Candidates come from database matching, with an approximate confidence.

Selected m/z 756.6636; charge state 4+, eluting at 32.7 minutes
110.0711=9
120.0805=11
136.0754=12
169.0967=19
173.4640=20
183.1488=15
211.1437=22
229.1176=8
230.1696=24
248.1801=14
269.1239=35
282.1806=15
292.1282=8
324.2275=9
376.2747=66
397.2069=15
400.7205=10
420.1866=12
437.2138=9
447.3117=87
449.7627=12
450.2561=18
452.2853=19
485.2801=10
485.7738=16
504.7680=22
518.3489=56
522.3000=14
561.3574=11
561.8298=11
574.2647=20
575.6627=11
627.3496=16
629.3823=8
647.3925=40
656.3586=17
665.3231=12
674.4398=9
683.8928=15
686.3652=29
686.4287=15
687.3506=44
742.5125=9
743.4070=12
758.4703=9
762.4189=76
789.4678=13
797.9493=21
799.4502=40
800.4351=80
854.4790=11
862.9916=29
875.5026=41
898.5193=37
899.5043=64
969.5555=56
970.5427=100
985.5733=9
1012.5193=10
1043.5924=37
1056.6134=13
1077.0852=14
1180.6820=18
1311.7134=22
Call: (tmt)-NDN(deam)LLVAPLIQYQPGNPALDEAAK(tmt) (60%); else (tmt)-N(deam)DNLLVAPLIQYQPGNPALDEAAK(tmt) (40%)
Positional isomers that this scan does not fully resolve.
Ions assigned under the best match: y1 at 376.2747 | y2 at 447.3117 | y3 at 518.3489 | y4 at 647.3925 | y5 at 762.4189 | y6 at 875.5026 | y8 at 1043.5924 | y8^2+ at 522.3000 | y11 at 1311.7134 | y11^2+ at 656.3586 | b3 at 574.2647 | b4 at 687.3506 | b5 at 800.4351 | b6 at 899.5043 | b7 at 970.5427 | b9 at 1180.6820 | y4-18 at 629.3823 | int. AP at 169.0967 | int. PL-28 at 183.1488 | int. PL at 211.1437 | int. N(deam)L at 229.1176 | int. PGN at 269.1239 | int. APL at 282.1806 | int. QY at 292.1282 | int. PLI at 324.2275 | int. PALD at 397.2069 | int. QYQ at 420.1866 | int. PGNPA at 437.2138 | int. PLIQ at 452.2853 | int. PLIQYQ at 743.4070 | Y immonium at 136.0754 | intact tag at 230.1696

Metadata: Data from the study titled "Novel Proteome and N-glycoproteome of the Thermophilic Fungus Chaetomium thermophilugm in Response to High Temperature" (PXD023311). The sample was sourced from Thermochaetoides thermophila. Recorded for this sample: strain: CGMCC 3.17990; material: mycelium; medium: CCM medium; time: 3 days growth; temperature: 30, 50 and 55 °C mixed in one TMT set; fraction: 15. enzyme=trypsin. Mass spectrometer: Q Exactive Plus. Fragmentation method: HCD.